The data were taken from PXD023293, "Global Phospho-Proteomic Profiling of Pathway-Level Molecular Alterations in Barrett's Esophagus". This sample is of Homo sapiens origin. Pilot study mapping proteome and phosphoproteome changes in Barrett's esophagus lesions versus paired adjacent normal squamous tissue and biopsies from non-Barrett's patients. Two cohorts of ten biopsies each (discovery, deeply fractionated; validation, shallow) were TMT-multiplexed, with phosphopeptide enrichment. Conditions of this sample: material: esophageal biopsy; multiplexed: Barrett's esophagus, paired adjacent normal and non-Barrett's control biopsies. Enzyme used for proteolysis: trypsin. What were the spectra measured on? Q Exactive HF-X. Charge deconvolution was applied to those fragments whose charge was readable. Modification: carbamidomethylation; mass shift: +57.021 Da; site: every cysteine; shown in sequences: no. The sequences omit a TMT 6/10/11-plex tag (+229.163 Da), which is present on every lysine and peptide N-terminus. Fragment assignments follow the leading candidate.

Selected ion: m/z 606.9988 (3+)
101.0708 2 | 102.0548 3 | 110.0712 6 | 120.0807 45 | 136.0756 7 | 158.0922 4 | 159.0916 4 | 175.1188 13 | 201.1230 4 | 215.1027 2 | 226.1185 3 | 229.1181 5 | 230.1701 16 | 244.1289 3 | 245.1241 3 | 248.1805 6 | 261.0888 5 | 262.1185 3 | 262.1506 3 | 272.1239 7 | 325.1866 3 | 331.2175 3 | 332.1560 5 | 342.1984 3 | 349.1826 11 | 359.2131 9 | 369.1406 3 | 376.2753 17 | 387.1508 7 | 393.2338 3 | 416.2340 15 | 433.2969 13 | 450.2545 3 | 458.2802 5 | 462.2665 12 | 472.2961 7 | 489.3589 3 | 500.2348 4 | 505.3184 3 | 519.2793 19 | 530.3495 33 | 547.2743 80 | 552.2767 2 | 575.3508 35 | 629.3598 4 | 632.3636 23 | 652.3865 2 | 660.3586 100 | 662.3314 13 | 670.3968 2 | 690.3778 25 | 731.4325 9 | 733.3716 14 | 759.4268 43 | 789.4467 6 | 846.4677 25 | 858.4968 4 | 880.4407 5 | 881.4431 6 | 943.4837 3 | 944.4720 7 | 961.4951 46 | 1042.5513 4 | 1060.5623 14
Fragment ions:
| m/z | ion |
|---|---|
| 175.1188 | y1+ |
| 262.1506 | y2+ |
| 349.1826 | y3+ |
| 462.2665 | y4+ |
| 575.3508 | y5+ |
| 690.3778 | y6+ |
| 789.4467 | y7+ |
| 846.4677 | y8+ |
| 961.4951 | y9+ |
| 1060.5623 | y10+ |
| 359.2131 | b1+ |
| 416.2340 | b2+ |
| 547.2743 | b3+ |
| 660.3586 | b4+ |
| 759.4268 | b5+ |
| 858.4968 | b6+ |
| 158.0922 | y1-NH3+ |
| 245.1241 | y2-NH3+ |
| 332.1560 | y3-NH3+ |
| 943.4837 | y9-H2O+ |
| 944.4720 | y9-NH3+ |
| 1042.5513 | y10-H2O+ |
| 331.2175 | a1+ |
| 519.2793 | a3+ |
| 632.3636 | a4+ |
| 731.4325 | a5+ |
| 201.1230 | int LS |
| 215.1027 | int VN[Deamidated] |
| 229.1181 | int DL |
| 272.1239 | int VN[Deamidated]G |
| 387.1508 | int N[Deamidated]GVD |
| 102.0548 | imm. E |
| 230.1701 | whole tag |
Assignment: EGMLVVN[Deamidated]GVDLLSSR
How sure: 99%
Elemental formula: C75[13C]4H136N19[15N]O26S; Calculated mass: 1817.9760 Da; Mass error: -0.8 ppm; Share of listed intensity explained: 71%; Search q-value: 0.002; From protein: Protein-glutamine gamma-glutamyltransferase K (TGM1, P22735)